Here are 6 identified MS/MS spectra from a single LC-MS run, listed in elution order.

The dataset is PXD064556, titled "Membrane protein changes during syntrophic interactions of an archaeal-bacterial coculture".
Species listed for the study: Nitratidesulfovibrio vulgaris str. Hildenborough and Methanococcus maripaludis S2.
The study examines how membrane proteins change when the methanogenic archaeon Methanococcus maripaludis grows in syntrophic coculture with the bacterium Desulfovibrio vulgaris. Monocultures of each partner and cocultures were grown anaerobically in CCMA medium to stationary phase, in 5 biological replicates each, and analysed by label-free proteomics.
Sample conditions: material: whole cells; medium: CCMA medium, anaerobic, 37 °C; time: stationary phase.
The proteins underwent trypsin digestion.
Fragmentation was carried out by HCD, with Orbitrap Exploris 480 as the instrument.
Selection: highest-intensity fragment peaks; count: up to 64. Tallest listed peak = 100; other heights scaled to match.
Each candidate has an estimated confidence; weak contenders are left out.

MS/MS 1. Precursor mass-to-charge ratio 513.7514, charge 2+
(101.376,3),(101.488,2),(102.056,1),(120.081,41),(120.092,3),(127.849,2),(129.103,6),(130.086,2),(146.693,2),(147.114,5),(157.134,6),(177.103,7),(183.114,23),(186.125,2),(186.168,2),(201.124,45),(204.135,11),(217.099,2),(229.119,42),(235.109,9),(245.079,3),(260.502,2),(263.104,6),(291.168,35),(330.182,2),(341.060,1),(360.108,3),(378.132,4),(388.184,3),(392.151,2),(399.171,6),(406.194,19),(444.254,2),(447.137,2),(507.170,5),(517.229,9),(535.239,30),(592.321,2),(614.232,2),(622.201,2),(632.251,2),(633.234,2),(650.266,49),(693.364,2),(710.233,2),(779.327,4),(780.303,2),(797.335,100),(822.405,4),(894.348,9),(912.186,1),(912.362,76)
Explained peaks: 147.114 = y1, 204.135 = y2, 592.321 = y5, 693.364 = y6, 822.405 = y7, 129.103 = y1-H2O, 130.086 = y1-NH3, 186.125 = y2-H2O, 177.103 = a2, 102.056 = imm. E, 120.081 = imm. F
Match: GFETM[Oxidation]LQGK
Match confidence: very likely
Other candidates: none
Likely also present: LDFDEDSGK (2+, m/z 513.23): 229.119 = b2, 291.168 = y3, 406.194 = y4, 535.239 = y5, 650.266 = y6, 797.335 = y7, 912.362 = y8

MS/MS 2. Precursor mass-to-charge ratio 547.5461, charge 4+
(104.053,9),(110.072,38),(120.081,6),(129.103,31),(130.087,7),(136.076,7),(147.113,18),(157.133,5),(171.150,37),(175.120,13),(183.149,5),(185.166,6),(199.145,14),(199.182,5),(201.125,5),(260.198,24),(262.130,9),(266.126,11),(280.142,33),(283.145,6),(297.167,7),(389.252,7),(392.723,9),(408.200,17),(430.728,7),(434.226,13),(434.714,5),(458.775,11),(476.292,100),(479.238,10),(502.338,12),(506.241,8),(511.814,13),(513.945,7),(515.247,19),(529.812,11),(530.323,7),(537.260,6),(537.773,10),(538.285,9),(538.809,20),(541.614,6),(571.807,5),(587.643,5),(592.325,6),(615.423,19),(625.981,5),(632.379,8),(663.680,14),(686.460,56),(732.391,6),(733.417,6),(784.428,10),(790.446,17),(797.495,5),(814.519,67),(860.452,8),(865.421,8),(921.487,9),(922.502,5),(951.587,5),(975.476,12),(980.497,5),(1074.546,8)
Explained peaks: 147.113 = y1, 260.198 = y2, 732.391 = y7, 860.452 = y9, 430.728 = y9^2+, 975.476 = y10, 1074.546 = y11, 537.773 = y11^2+, 587.643 = y17^3+, 625.981 = y18^3+, 663.680 = y19^3+, 199.145 = b2, 129.103 = y1-H2O, 130.087 = y1-NH3, 479.238 = y10-H2O^2+, 171.150 = a2
Match: VVIDKENTTIVDGAGKGDDIK
Match confidence: very likely
Other candidates: none

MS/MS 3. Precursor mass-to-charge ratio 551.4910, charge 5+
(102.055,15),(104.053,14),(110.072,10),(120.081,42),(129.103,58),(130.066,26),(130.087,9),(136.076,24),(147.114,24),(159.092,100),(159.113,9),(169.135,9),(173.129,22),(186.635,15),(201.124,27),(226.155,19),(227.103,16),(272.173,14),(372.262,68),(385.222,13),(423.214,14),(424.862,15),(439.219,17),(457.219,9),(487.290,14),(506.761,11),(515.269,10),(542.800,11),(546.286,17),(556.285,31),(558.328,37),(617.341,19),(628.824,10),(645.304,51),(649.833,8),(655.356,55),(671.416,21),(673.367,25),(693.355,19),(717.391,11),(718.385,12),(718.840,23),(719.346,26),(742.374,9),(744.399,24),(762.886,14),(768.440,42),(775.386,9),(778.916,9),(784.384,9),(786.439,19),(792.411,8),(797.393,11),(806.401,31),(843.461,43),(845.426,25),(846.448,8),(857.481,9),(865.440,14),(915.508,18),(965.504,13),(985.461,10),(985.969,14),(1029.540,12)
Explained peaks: 147.114 = y1, 372.262 = y3, 186.635 = y3^2+, 487.290 = y4, 558.328 = y5, 671.416 = y6, 786.439 = y7, 843.461 = y8, 1029.540 = y9, 515.269 = y9^2+, 201.124 = b2, 965.504 = b9, 129.103 = y1-H2O, 130.087 = y1-NH3, 506.761 = y9-NH3^2+, 173.129 = a2, 102.055 = imm. E, 136.076 = imm. Y, 159.092 = imm. W
Match: ISSVYKADTIKYEPEWGDLADPKK
Match confidence: very likely
Other candidates: none
Likely also present: NRADVVLFWGSNPMHAHPR (4+, m/z 551.78): 272.173 = y2, 457.219 = b4, 556.285 = b5, 655.356 = b6, 768.440 = b7, 845.426 = y7, 915.508 = b8

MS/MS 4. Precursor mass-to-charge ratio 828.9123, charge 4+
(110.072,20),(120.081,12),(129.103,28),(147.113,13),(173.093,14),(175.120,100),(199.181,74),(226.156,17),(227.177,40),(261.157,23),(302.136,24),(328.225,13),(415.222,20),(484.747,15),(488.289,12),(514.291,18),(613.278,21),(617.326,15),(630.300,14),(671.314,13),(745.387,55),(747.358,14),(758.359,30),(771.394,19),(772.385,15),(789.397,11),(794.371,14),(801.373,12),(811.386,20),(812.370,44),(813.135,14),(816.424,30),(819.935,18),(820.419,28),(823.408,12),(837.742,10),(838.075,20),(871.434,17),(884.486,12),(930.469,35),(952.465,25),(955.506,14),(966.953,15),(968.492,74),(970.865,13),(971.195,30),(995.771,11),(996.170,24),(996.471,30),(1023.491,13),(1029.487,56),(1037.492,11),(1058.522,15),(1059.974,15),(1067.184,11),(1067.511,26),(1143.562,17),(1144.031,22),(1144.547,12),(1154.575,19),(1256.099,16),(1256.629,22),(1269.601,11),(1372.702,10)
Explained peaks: 175.120 = y1, 671.314 = y5, 758.359 = y6, 871.434 = y7, 968.492 = y8, 484.747 = y8^2+, 1154.575 = y9, 1269.601 = y10, 747.358 = y12^2+, 1037.492 = y17^2+, 1256.099 = y21^2+, 837.742 = y21^3+, 1029.487 = y26^3+, 1067.184 = y27^3+, 227.177 = b2, 328.225 = b3, 199.181 = a2, 302.136 = int(VDS), 110.072 = imm. H, 838.075 = y21^3+ isotope, 1067.511 = y27^3+ isotope
Match: ILTMDDLPKPDHTKVDSHDWPLSTTMYR
Match confidence: very likely
Other candidates: none

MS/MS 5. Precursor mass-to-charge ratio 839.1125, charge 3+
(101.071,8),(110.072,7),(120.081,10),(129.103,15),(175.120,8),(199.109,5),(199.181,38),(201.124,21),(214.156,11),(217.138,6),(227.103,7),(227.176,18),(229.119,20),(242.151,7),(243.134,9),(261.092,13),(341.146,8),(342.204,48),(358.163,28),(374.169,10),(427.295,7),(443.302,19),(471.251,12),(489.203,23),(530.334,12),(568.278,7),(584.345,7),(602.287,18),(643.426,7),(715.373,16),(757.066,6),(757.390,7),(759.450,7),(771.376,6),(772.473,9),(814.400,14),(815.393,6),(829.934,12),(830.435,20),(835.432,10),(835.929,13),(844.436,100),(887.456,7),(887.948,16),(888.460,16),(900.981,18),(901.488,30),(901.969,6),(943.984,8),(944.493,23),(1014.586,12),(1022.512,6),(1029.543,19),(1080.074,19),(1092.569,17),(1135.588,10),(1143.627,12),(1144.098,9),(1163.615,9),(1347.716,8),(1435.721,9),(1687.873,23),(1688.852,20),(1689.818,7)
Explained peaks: 443.302 = y4, 530.334 = y5, 643.426 = y6, 901.488 = y8, 1014.586 = y9, 1143.627 = y10, 1347.716 = y12, 1687.873 = y15, 844.436 = y15^2+, 900.981 = y16^2+, 227.176 = b2, 342.204 = b3, 715.373 = b6, 129.103 = y1-H2O, 201.124 = y2-NH3, 835.432 = y15-H2O^2+, 835.929 = y15-NH3^2+, 1022.512 = y18-NH3^2+, 199.181 = a2, 199.109 = int(PE-CO), 227.103 = int(PE), 229.119 = int(LD), 243.134 = int(IE), 261.092 = int(EM), 341.146 = int(PEN), 358.163 = int(DIE), 489.203 = int(DIEM), 120.081 = imm. F
Match: ILDIEMIPENGFELEELSPKAK
Match confidence: near certain
Other candidates: none

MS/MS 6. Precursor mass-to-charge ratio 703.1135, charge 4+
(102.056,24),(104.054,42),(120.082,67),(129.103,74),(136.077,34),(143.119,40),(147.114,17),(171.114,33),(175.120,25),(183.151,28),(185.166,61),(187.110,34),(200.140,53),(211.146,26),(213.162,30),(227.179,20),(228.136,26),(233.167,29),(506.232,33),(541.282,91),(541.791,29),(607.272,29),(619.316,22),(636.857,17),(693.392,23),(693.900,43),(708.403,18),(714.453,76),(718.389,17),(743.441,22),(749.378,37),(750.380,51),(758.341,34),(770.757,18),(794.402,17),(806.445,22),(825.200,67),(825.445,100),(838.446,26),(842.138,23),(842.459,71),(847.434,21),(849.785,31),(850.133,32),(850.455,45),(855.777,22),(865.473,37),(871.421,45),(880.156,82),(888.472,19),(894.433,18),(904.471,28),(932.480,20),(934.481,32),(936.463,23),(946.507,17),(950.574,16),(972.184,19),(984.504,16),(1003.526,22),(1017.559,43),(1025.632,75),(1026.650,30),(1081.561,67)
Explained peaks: 147.114 = y1, 714.453 = y6, 1025.632 = y9, 708.403 = y12^2+, 838.446 = y14^2+, 932.480 = y16^2+, 228.136 = b2, 506.232 = b4, 619.316 = b5, 718.389 = b6, 847.434 = b7, 946.507 = b8, 1003.526 = b9, 129.103 = y1-H2O, 200.140 = a2, 102.056 = imm. E, 104.054 = imm. M, 120.082 = imm. F, 136.077 = imm. Y
Match: NIYDIVEVGMMEFNEPTIPQTIKK
Match confidence: near certain
Other candidates: none